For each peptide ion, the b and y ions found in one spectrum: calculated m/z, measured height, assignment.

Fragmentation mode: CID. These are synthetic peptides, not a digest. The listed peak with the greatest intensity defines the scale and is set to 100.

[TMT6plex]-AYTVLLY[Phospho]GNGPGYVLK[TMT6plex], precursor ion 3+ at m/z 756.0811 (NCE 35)
301.207 4 b(1)
376.276 83 y(1)
453.287 45 y(6)²⁺
464.271 7 b(2)
481.797 16 y(7)²⁺
489.360 100 y(2)
538.819 9 y(8)²⁺
565.318 5 b(3)
588.428 67 y(3)
664.387 22 b(4)
688.844 18 y(10)²⁺
745.386 19 y(11)²⁺
751.492 2 y(4)
777.471 19 b(5)
801.928 7 y(12)²⁺
808.513 7 y(5)
851.463 6 y(13)²⁺
890.555 52 b(6)
901.986 4 y(14)²⁺
905.566 21 y(6)
962.587 9 y(7)
983.518 7 y(15)²⁺
1076.630 4 y(8)
1133.652 23 y(9)
1190.606 5 b(8)
1304.649 12 b(9)
1361.670 13 b(10)
1376.681 2 y(10)

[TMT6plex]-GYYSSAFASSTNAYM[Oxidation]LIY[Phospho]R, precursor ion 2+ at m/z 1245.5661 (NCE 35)
418.149 18 y(2)
450.255 16 b(2)
531.233 14 y(3)
613.318 32 b(3)
620.775 6 y(9)²⁺
644.317 21 y(4)
664.291 2 y(10)²⁺
700.350 34 b(4)
707.807 14 y(11)²⁺
743.326 4 y(12)²⁺
787.382 39 b(5)
791.352 22 y(5)
816.860 5 y(13)²⁺
852.379 9 y(14)²⁺
858.419 68 b(6)
895.895 13 y(15)²⁺
939.411 46 y(16)²⁺
954.415 23 y(6)
1005.488 90 b(7)
1020.942 7 y(17)²⁺
1025.453 34 y(7)
1076.525 100 b(8)
1102.474 4 y(18)²⁺
1139.495 32 y(8)
1163.557 73 b(9)
1240.543 27 y(9)
1250.589 8 b(10)
1327.575 24 y(10)
1351.637 35 b(11)
1414.607 38 y(11)
1465.680 28 b(12)
1485.644 36 y(12)
1536.717 33 b(13)
1632.713 24 y(13)
1699.780 37 b(14)
1703.750 17 y(14)
1790.782 12 y(15)
1846.816 12 b(15)
1877.814 18 y(16)
1959.900 14 b(16)

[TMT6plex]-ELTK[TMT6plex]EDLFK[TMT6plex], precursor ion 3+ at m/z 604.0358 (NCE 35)
359.213 5 b(1)
376.276 7 y(1)
465.805 3 b(4)²⁺
472.297 2 b(2)
523.344 7 y(2)
530.326 7 b(5)²⁺
573.345 1 b(3)
587.840 100 b(6)²⁺
619.381 2 y(6)²⁺
636.428 42 y(3)
644.382 7 b(7)²⁺
669.905 6 y(7)²⁺
717.916 7 b(8)²⁺
726.447 9 y(8)²⁺
751.455 5 y(4)
880.498 2 y(5)
1174.672 2 b(6)

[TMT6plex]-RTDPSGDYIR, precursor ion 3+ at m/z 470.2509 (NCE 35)
244.163 2 b(2)²⁺
301.677 100 b(3)²⁺
451.266 3 y(3)
479.743 4 b(7)²⁺
617.817 1 b(9)²⁺
807.400 30 y(7)

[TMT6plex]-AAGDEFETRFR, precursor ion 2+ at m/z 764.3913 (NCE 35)
301.207 7 b(1)
322.187 5 y(2)
372.244 5 b(2)
429.266 3 b(3)
478.288 2 y(3)
492.749 3 y(7)²⁺
544.293 100 b(4)
579.336 19 y(4)
603.801 9 b(9)²⁺
614.291 3 y(10)²⁺
673.335 19 b(5)
677.335 23 b(10)²⁺
708.379 3 y(5)
820.404 6 b(6)
855.447 12 y(6)
949.446 30 b(7)
984.490 45 y(7)
1050.494 2 b(8)
1099.517 1 y(8)
1156.538 2 y(9)
1206.595 3 b(9)
1227.575 2 y(10)
1353.664 6 b(10)

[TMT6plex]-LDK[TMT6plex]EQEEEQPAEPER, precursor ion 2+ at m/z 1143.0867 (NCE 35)
401.214 18 y(3)
458.281 13 b(2)
530.257 2 y(4)
601.294 2 y(5)
665.866 1 b(7)²⁺
698.347 26 y(6)
730.388 3 b(8)²⁺
794.417 8 b(9)²⁺
815.539 5 b(3)
826.405 21 y(7)
842.943 1 b(10)²⁺
878.462 3 b(11)²⁺
914.450 100 y(13)²⁺
942.983 12 b(12)²⁺
944.582 15 b(4)
955.448 16 y(8)
971.963 11 y(14)²⁺
1056.031 8 b(14)²⁺
1072.640 7 b(5)
1084.491 17 y(9)
1201.683 16 b(6)
1213.533 6 y(10)
1330.725 19 b(7)
1341.592 10 y(11)
1459.768 36 b(8)
1470.634 7 y(12)
1587.827 36 b(9)
1684.879 1 b(10)
1755.917 6 b(11)
1827.892 20 y(13)
1884.959 34 b(12)
1942.919 6 y(14)

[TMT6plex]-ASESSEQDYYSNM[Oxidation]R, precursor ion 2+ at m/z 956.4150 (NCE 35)
301.207 5 b(1)
322.154 2 y(2)
388.239 3 b(2)
517.282 16 b(3)
523.229 4 y(4)
604.314 6 b(4)
686.293 5 y(5)
691.346 7 b(5)
806.315 3 y(13)²⁺
820.389 15 b(6)
849.356 64 y(6)
948.447 29 b(7)
964.383 3 y(7)
1063.474 100 b(8)
1092.442 5 y(8)
1221.484 2 y(9)
1226.537 15 b(9)
1308.516 4 y(10)
1389.601 12 b(10)
1395.548 7 y(11)
1476.633 3 b(11)
1524.591 2 y(12)
1590.676 2 b(12)
1611.623 3 y(13)
1737.711 4 b(13)

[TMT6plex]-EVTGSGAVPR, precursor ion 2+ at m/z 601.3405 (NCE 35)
175.119 4 y(1)
272.172 16 y(2)
359.213 55 b(1)
371.240 9 y(3)
442.277 2 y(4)
458.281 30 b(2)
499.299 8 y(5)
559.329 16 b(3)
586.331 15 y(6)
616.350 6 b(4)
643.352 26 y(7)
703.382 7 b(5)
744.400 66 y(8)
760.404 23 b(6)
831.441 85 b(7)
843.468 83 y(9)
930.509 100 b(8)
1027.562 6 b(9)

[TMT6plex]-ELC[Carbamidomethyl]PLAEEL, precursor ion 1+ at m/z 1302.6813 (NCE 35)
472.297 15 b(2)
632.328 67 b(3)
671.361 10 y(6)
729.380 9 b(4)
831.392 5 y(7)
842.464 57 b(5)
913.501 71 b(6)
944.476 2 y(8)
1042.544 91 b(7)
1171.587 100 b(8)

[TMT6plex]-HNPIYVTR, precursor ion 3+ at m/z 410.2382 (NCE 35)
175.119 1 y(1)
184.118 1 b(1)²⁺
241.140 16 b(2)²⁺
269.653 2 y(4)²⁺
276.167 17 y(2)
289.666 45 b(3)²⁺
346.208 57 b(4)²⁺
367.229 10 b(1)
375.235 37 y(3)
427.740 9 b(5)²⁺
431.743 6 y(7)²⁺
477.274 1 b(6)²⁺
481.272 31 b(2)
538.298 100 y(4)
651.382 3 y(5)
691.409 2 b(4)
748.435 4 y(6)

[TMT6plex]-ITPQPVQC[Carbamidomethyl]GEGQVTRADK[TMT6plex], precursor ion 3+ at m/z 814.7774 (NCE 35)
343.254 20 b(1)
359.724 2 y(4)²⁺
376.276 34 y(1)
444.302 26 b(2)
491.303 4 y(2)
523.811 2 y(7)²⁺
552.322 26 y(8)²⁺
562.340 6 y(3)
645.354 4 y(10)²⁺
669.413 24 b(4)
718.441 2 y(4)
725.370 6 y(11)²⁺
766.466 2 b(5)
789.399 8 y(12)²⁺
819.489 1 y(5)
838.933 2 y(13)²⁺
865.534 8 b(6)
887.459 25 y(14)²⁺
918.557 3 y(6)
940.996 4 b(15)²⁺
951.489 4 y(15)²⁺
976.515 4 b(16)²⁺
993.593 5 b(7)
1000.015 100 y(16)²⁺
1034.028 59 b(17)²⁺
1050.539 59 y(17)²⁺
1103.637 5 y(8)
1153.624 2 b(8)
1289.701 3 y(10)
1339.688 9 b(10)
1449.732 2 y(11)
1577.790 1 y(12)
1623.836 6 b(13)
1724.884 3 b(14)
1773.911 3 y(14)

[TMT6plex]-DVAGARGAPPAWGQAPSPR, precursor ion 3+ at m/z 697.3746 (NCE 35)
272.172 5 y(2)
345.197 27 b(1)
356.690 1 y(7)²⁺
359.204 1 y(3)
400.235 30 b(6)²⁺
428.746 13 b(7)²⁺
444.266 12 b(2)
456.257 19 y(4)
464.264 33 b(8)²⁺
512.790 12 b(9)²⁺
515.303 12 b(3)
527.294 12 y(5)
533.775 11 y(10)²⁺
561.317 7 b(10)²⁺
572.324 11 b(4)
582.301 66 y(11)²⁺
596.835 31 b(11)²⁺
617.820 1 y(12)²⁺
643.361 18 b(5)
646.331 2 y(13)²⁺
655.352 10 y(6)
689.875 9 b(12)²⁺
712.374 27 y(7)
718.386 20 b(13)²⁺
724.381 3 y(14)²⁺
759.900 7 y(15)²⁺
782.415 49 b(14)²⁺
788.411 13 y(16)²⁺
799.462 2 b(6)
817.934 100 b(15)²⁺
823.929 34 y(17)²⁺
856.484 3 b(7)
866.460 7 b(16)²⁺
873.463 96 y(18)²⁺
898.453 19 y(8)
909.976 20 b(17)²⁺
927.521 15 b(8)
958.502 15 b(18)²⁺
969.490 12 y(9)
1066.543 26 y(10)
1163.596 31 y(11)
1192.664 4 b(11)
1234.633 4 y(12)
1291.654 17 y(13)
1378.743 2 b(12)
1435.764 3 b(13)
1634.860 1 b(15)